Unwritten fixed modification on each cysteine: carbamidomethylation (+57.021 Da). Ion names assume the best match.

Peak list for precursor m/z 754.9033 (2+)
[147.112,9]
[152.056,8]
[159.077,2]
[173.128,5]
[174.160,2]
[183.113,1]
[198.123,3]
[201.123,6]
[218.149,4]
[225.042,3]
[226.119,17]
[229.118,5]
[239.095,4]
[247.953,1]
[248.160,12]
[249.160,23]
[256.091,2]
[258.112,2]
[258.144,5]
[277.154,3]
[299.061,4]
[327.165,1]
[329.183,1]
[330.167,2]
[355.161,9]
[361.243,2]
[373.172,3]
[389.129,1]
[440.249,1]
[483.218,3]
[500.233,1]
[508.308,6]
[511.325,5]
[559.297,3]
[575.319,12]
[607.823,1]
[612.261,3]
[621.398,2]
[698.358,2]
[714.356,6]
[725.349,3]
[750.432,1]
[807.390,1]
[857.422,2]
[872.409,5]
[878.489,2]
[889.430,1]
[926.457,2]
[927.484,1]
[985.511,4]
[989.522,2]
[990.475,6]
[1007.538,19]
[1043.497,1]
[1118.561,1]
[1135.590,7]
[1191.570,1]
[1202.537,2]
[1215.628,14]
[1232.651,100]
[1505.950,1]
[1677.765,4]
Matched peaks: y1+ 147.112, y2+ 248.160, y3+ 361.243, y4+ 508.308, y5+ 621.398, y6+ 750.432, y7+ 878.489, y8+ 1007.538, y9+ 1135.590, y10+ 1232.651, y11++ 698.358, b2+ 277.154, y8-H2O+ 989.522, y9-NH3+ 1118.561, y9-H2O++ 559.297, y10-NH3+ 1215.628, y10-H2O++ 607.823, a2+ 249.160, int. PQ-CO 198.123, int. PQ 226.119, int. PQE 355.161, int. PQEQ 483.218, int. EQEL 500.233, int. PQEQE 612.261, int. PQEQEL 725.349
Leading candidate: IYPQEQELFLTK (99%)
Chemical formula: C71H109N15O21; Monoisotopic mass: 1507.7922 Da; Error: -0.1 ppm; Intensity explained: 68%; Source protein: Chromo domain-containing protein (cec-6, Q22430); Protein positions: 388-399; Protein's organism: Caenorhabditis elegans; Neutral mass: 1507.792 Da; Stretches of unproven order: none

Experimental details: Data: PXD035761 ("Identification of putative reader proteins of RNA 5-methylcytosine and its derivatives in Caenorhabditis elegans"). The sample comes from Caenorhabditis elegans. Experimental condition: material: whole worm lysate, RNA bait pulldown; time: gravid adult; medium: NGM plates with E. coli HB101. The peptides result from digestion with trypsin. Source instrument: Q Exactive. The peak lists were processed by MaxQuant, which moves fragments of known charge to their 1+ m/z.